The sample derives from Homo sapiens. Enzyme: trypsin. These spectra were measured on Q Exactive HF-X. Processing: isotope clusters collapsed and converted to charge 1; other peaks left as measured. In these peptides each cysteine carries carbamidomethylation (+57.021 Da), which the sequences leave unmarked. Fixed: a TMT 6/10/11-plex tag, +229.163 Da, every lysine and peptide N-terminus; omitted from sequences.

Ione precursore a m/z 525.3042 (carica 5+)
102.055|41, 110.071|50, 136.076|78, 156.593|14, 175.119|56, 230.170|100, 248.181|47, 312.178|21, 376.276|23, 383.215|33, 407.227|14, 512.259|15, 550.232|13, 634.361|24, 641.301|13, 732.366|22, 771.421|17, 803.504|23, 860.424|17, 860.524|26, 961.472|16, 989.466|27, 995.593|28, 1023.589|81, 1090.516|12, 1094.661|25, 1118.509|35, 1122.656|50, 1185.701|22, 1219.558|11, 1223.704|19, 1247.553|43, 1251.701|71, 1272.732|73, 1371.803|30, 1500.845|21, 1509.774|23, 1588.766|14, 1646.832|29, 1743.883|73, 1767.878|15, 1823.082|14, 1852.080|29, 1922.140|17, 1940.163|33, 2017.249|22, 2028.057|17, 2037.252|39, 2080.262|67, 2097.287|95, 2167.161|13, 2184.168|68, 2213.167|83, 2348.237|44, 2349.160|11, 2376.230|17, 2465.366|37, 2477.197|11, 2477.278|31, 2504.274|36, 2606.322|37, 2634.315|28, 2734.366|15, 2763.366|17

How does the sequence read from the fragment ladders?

For the precursor at m/z 525.3042 in charge state 5+, the neutral mass is 2621.485 Da.

y-ion ladder, read starting at the C-terminus, from H2O plus a proton (19.018):
y1 376.276: +357.258 = K(+229.16)
y3 634.361: +258.085 = a gap consistent with E + E
y4 771.421: +137.060 = H
y6 1185.701: +414.280 = tentatively G + K(+229.16), order unknown
y7 1272.732: +87.031 = S
y8 1371.803: +99.071 = V
y9 1500.845: +129.042 = E
Whole peptide (MH+) minus the last y ion: 1121.65 = a gap, not read here

b ladder as read from the N-terminus, with a proton (1.007) as the base:
b? 803.504: +802.497 = a gap, not read here
b? 860.524: +57.020 = G
b? 1023.589: +163.065 = Y
b? 1122.656: +99.067 = V
b? 1251.701: +129.045 = E
b? 1852.080: +600.379 = a gap, not read here

Together the steps give <gap 802.497>GYVEVS<gap 414.280>H<gap 258.085>K, with each open stretch written as its mass.

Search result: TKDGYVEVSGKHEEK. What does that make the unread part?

Gap 802.497 -> [+229.1629]-TK[+229.1629]D (802.495)
Gap 414.280 -> GK[+229.1629] (414.279)
Gap 258.085 -> EE (258.085)
Total: 2621.484 Da calculated, 2621.485 Da from the precursor.

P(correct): 99%
Fragment matches:
Imm-E 102.055
Imm-H 110.071
Imm-Y 136.076
cleaved tag 230.170
y(1) 376.276
y(3) 634.361
y(4) 771.421
b(3) 803.504
b(4) 860.524
a(5) 995.593
b(5) 1023.589
a(6) 1094.661
b(6) 1122.656
y(6) 1185.701
a(7) 1223.704
b(7) 1251.701
y(7) 1272.732
y(8) 1371.803
y(9) 1500.845
b(11) 1852.080